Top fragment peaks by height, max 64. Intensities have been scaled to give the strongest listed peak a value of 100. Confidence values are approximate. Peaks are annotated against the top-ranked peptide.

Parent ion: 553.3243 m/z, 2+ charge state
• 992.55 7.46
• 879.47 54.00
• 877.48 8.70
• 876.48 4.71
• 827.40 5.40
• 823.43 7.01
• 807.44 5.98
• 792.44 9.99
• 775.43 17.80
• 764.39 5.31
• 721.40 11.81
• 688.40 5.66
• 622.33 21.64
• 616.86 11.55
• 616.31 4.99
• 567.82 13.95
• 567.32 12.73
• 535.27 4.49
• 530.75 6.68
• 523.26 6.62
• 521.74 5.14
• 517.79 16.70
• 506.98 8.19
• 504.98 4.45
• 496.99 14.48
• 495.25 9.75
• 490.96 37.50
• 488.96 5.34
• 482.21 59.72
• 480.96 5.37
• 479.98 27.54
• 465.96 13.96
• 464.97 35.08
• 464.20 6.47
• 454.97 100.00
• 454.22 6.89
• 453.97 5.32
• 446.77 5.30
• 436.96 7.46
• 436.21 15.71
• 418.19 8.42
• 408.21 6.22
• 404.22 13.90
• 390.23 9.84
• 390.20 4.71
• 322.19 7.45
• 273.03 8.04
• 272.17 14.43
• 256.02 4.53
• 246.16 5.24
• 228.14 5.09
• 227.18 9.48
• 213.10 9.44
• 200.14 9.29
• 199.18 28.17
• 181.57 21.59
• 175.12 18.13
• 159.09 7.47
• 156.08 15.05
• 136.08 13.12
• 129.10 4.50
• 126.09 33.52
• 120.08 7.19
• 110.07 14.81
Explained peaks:
mz,ion
136.08,Imm-Y
175.12,y1
199.18,a2
227.18,b2
246.16,y2
523.26,y4
622.33,y5
721.40,y6
792.44,y7
879.47,y8
992.55,y9
Call: LLSAVVNYAR (confidence 0.99)
PTMs: none; Formula: C50H84N14O14; Cleavages seen: 8 of 9; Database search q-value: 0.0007; Protein: Kinetochore protein NUF2 (NUF2, P33895); Position in protein: 122-131; Organism: Saccharomyces cerevisiae; Order not shown by the fragments: N7-Y8

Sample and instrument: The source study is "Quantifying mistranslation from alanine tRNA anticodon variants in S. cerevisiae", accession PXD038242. The sample material stems from Saccharomyces cerevisiae. Experimental condition: material: cells; medium: medium lacking leucine and uracil. Protein digestion was performed with trypsin. Measured on Orbitrap Eclipse (HCD).